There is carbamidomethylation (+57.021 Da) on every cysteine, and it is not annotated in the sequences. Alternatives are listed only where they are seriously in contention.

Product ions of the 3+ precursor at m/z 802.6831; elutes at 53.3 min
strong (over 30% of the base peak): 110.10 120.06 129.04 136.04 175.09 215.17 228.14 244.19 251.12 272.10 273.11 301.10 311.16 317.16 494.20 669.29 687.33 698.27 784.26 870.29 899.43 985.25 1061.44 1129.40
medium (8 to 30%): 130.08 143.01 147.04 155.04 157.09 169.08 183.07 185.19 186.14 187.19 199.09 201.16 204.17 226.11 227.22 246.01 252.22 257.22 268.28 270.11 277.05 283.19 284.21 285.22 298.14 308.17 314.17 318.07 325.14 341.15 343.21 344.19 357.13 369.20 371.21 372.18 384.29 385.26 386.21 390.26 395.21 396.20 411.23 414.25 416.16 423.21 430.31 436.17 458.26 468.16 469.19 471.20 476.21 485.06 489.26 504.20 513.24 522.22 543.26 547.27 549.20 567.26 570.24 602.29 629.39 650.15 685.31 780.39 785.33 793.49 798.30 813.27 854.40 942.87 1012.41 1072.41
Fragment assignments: 110.10 -> Imm-H; 870.29 -> y7; 175.09 -> y1; 698.27 -> y5; 272.10 -> b3; 1129.40 -> y10; 215.17 -> b2; 120.06 -> Imm-F; 985.25 -> y8; 136.04 -> Imm-Y; 244.19 -> a3; 570.24 -> y4; 504.20 -> b5-H2O; 522.22 -> b5; 1072.41 -> y9; 357.13 -> a4; 157.09 -> y1-H2O; 685.31 -> b6; 343.21 -> b6++; 629.39 -> y11++; 942.87 -> y16++; 813.27 -> y6; 469.19 -> y3
Top hit: VDGLHYFSDDKGSDGDQTYMR (0.99)
Mods: none | Elemental formula: C102H148N28O38S | Theoretical neutral mass: 2405.0230 Da | Mass error: +1.9 ppm | Explained intensity: 30% | Backbone bonds with an ion: 14 of 20 | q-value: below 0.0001 | Neutral mass: 2405.027 Da | Residues whose order the peaks leave open: V1-D2, L4-H5, F7-D10, Y19-M20

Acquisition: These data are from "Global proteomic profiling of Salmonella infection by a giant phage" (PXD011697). Species of origin: Salmonella phage SPN3US. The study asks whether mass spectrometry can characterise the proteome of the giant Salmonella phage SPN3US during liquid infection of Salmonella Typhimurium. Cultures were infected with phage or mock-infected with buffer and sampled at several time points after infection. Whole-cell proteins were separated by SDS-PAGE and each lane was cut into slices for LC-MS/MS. Experimental condition: material: cells; medium: M9CA medium with glucose. The protease used was trypsin. These spectra were measured on Orbitrap Fusion Lumos. The fragment scans are low resolution (about ±0.5 m/z).